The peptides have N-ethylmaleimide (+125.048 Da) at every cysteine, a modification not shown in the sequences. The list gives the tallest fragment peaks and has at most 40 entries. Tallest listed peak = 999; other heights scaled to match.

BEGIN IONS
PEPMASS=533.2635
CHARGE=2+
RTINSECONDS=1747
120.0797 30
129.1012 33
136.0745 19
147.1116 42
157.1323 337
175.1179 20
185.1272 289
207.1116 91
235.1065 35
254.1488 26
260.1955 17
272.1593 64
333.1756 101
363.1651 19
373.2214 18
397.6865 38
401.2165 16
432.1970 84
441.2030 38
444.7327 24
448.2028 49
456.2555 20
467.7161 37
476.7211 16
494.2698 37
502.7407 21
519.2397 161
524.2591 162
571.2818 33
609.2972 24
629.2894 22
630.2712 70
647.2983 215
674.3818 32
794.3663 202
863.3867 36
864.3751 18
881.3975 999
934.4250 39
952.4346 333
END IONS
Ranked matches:
* LASFQADGEK 99%
Modified residues: none
Formula: C46H72N12O17
Matched intensity: 93%
Cleavages seen: 8 of 9
Source protein: Eukaryotic translation initiation factor 3 subunit A (TIF32, A0A511K8Y7)
Taxon: Rhodotorula toruloides
Observed mass: 1064.512 Da
Stretches of unproven order: G8-E9
Peak identities: 147.11 -> y1 | 333.18 -> y3 | 448.20 -> y4 | 519.24 -> y5 | 647.30 -> y6 | 794.37 -> y7 | 397.69 -> y7^2+ | 881.40 -> y8 | 441.20 -> y8^2+ | 952.43 -> y9 | 476.72 -> y9^2+ | 185.13 -> b2 | 272.16 -> b3 | 129.10 -> y1-18 | 629.29 -> y6-18 | 630.27 -> y6-17 | 863.39 -> y8-18 | 864.38 -> y8-17 | 432.20 -> y8-18^2+ | 934.43 -> y9-18 | 467.72 -> y9-18^2+ | 254.15 -> b3-18 | 401.22 -> b4-18 | 157.13 -> a2 | 524.26 -> precursor-18^2+ | 207.11 -> internal-SF-28 | 235.11 -> internal-SF | 363.17 -> internal-SFQ | 120.08 -> immonium F

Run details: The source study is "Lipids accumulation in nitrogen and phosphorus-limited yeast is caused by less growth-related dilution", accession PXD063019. Organisms in this study: Yarrowia lipolytica and Rhodotorula toruloides. Sample details: strain: IFO0880; material: cells; method: label-free data-dependent acquisition, Orbitrap Fusion Lumos. The protease used was trypsin. These are HCD spectra.